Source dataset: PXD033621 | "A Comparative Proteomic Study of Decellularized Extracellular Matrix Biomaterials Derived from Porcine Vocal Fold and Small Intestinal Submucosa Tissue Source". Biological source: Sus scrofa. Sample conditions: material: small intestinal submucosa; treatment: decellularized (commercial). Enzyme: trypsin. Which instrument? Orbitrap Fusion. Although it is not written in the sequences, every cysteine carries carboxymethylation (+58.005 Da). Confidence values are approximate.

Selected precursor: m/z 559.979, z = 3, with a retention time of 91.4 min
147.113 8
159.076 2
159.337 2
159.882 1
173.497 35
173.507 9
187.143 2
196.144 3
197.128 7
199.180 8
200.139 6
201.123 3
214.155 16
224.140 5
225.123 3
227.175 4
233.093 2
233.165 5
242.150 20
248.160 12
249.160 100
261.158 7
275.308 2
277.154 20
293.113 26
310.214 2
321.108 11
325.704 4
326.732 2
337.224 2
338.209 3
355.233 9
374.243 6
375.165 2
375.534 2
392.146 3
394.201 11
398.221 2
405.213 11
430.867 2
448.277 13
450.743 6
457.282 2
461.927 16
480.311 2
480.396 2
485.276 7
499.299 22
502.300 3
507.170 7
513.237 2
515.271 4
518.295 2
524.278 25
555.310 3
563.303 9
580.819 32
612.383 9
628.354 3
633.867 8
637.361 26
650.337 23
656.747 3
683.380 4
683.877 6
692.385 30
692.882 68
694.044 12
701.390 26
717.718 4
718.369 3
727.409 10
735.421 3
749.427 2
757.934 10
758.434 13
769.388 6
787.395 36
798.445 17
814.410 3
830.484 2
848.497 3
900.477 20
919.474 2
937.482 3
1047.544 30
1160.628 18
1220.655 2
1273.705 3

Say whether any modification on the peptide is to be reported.
Yes, report deamidation on N10.

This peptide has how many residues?
14 residues.

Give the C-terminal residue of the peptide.
Lysine (K)

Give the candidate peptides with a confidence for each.
YLQIIFLHSN(deam)SITK (99%)

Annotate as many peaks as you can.
  147.113 y1
  248.160 y2
  448.277 y4
  563.303 y5
  650.337 y6
  787.395 y7
  394.201 y7++
  900.477 y8
  450.743 y8++
  1047.544 y9
  524.278 y9++
  1160.628 y10
  580.819 y10++
  1273.705 y11
  637.361 y11++
  701.390 y12++
  757.934 y13++
  277.154 b2
  405.213 b3
  518.295 b4
  769.388 y7-H2O
  515.271 y9-H2O++
  628.354 y11-H2O++
  692.385 y12-H2O++
  692.882 y12-NH3++
  249.160 a2
  199.180 int(II-CO)
  201.123 int(SI)
  214.155 int(LQ-CO)
  227.175 int(II)
  233.165 int(IF-CO)
  242.150 int(LQ)
  261.158 int(IF)
  355.233 int(LQI)
  374.243 int(IIF)
  398.221 int(FLH)
  502.300 int(QIIF)
  758.434 y13++ 13C

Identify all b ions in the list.
b2, b3 and b4.

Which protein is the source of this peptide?
Asporin (ASPN, A0A8D1VZA0), residues 303 to 316.